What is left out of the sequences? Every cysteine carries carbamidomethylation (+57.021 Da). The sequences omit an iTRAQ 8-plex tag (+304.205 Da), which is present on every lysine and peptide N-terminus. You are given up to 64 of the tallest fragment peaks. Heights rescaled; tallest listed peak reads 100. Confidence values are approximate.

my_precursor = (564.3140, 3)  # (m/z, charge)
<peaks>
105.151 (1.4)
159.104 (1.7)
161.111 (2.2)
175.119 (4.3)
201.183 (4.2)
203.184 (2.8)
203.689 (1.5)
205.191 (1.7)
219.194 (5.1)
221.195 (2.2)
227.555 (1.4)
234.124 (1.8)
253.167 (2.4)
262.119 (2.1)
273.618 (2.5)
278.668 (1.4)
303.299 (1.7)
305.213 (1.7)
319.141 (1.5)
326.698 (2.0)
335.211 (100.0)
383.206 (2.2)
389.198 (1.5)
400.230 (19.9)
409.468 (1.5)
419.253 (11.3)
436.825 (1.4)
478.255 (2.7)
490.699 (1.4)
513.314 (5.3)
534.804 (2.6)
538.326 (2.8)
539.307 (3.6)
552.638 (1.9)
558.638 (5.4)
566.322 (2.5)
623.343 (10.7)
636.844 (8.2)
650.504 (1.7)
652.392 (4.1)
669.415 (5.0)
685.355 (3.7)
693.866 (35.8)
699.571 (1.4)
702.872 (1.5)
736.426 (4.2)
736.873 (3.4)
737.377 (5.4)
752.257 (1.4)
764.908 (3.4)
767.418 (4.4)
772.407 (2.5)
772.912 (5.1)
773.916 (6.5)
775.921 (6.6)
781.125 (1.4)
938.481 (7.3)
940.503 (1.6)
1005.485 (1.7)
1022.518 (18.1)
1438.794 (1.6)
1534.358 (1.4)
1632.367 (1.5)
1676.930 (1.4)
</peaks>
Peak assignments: y1 = 175.119, y4 = 400.230, y5²⁺ = 278.668, y6 = 669.415, y6²⁺ = 335.211, y9²⁺ = 478.255, y10²⁺ = 534.804, y12²⁺ = 636.844, b1 = 419.253, b2 = 566.322, b3 = 623.343, b4 = 736.426, b7 = 1022.518, y4-NH3 = 383.206, y5-NH3 = 539.307, y6-NH3 = 652.392, y6-NH3²⁺ = 326.698, y7-NH3 = 767.418, y9-NH3 = 938.481, b7-NH3 = 1005.485, a2 = 538.326, prec-NH3³⁺ = 558.638, whole tag = 305.213
Peptide candidates:
* NFGIGNDIRPAGR (confident, 99%)
Modifications: only the fixed ones
Molecular formula: C66[13C]7H119N24[15N]O21
Backbone bonds with an ion: 8 of 12
Neutral mass: 1689.920 Da

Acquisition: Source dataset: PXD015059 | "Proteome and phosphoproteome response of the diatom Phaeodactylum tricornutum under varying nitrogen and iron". The biological source of the sample is Phaeodactylum tricornutum. The sample: material: cells; fraction: fraction 4. Instrument of acquisition: LTQ Orbitrap Velos.